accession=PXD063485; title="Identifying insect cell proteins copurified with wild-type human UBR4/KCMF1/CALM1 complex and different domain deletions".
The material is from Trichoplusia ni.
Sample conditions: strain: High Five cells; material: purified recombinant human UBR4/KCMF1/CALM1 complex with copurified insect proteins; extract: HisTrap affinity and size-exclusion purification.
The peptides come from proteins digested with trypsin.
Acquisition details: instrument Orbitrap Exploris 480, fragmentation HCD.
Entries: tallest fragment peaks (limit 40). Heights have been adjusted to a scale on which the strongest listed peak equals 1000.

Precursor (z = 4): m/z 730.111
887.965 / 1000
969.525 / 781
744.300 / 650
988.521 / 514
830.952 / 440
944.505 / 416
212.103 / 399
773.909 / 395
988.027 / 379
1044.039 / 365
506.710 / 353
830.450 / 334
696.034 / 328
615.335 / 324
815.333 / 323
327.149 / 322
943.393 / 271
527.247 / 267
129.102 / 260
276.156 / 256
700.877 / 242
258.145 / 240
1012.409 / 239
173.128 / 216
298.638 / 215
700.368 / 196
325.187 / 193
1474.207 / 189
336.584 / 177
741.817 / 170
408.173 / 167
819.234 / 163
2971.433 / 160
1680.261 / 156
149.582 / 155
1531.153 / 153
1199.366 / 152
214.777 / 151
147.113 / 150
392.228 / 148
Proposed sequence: PNISDC(cam)GAQSIDLFSNTKPKEPIEEK (near certain)
Modifications: carbamidomethylation on C6; Chemical formula: C125H201N33O45S; Monoisotopic mass: 2916.4175 Da; Bond coverage: 14 of 25; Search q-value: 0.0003; Observed mass: 2916.415 Da
Ions assigned: 129.102 -> y1-H2O; 147.113 -> y1; 212.103 -> b2; 258.145 -> y2-H2O; 276.156 -> y2; 325.187 -> b3; 527.247 -> b5; 615.335 -> y5; 744.300 -> b7; 773.909 -> y13(2+); 815.333 -> b8; 830.450 -> y14(2+); 830.952 -> y14(2+)+i; 887.965 -> y15(2+); 943.393 -> b9; 944.505 -> y16(2+); 969.525 -> y8; 988.027 -> y17(2+); 988.521 -> y17(2+)+i; 1012.409 -> b10-H2O